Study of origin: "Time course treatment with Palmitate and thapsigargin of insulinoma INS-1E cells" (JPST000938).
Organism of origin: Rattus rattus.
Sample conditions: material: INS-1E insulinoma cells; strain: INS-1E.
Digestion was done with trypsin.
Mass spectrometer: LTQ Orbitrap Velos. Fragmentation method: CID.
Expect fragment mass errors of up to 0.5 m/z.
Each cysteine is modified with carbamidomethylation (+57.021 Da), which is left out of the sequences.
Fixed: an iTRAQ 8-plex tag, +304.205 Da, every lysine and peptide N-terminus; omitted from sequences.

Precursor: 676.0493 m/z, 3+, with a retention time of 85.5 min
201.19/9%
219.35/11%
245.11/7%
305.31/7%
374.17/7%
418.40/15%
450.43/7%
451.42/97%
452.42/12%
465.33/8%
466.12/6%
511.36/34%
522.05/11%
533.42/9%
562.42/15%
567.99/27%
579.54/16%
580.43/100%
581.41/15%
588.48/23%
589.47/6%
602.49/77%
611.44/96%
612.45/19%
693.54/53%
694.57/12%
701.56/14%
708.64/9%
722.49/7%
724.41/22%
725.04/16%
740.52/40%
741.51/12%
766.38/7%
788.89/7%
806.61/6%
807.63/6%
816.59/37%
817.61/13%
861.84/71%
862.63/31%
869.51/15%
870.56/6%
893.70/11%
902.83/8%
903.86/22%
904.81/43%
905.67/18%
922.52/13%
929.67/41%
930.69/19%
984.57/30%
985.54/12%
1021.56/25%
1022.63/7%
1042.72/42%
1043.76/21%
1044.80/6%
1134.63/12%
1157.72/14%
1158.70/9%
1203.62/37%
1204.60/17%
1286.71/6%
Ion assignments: 418.40 is b1, 451.42 is y1, 452.42 is y1 isotope, 465.33 is b6^2+, 522.05 is b7^2+, 579.54 is b8^2+, 588.48 is b3, 589.47 is b3 isotope, 611.44 is y2, 612.45 is y2 isotope, 701.56 is b4, 708.64 is b10^2+, 722.49 is y3-H2O, 740.52 is y3, 741.51 is y3 isotope, 816.59 is b5, 817.61 is b5 isotope, 869.51 is y4, 870.56 is y4 isotope, 929.67 is b6, 930.69 is b6 isotope, 984.57 is y5, 985.54 is y5 isotope, 1042.72 is b7, 1043.76 is b7 isotope, 1157.72 is b8, 1158.70 is b8 isotope, 1286.71 is b9
Putative peptide: LGILDLLDEECK
Posterior probability: 0.99
Mods: only the fixed ones
Observed mass: 2025.126 Da
Residues the ladder does not order: G2-I3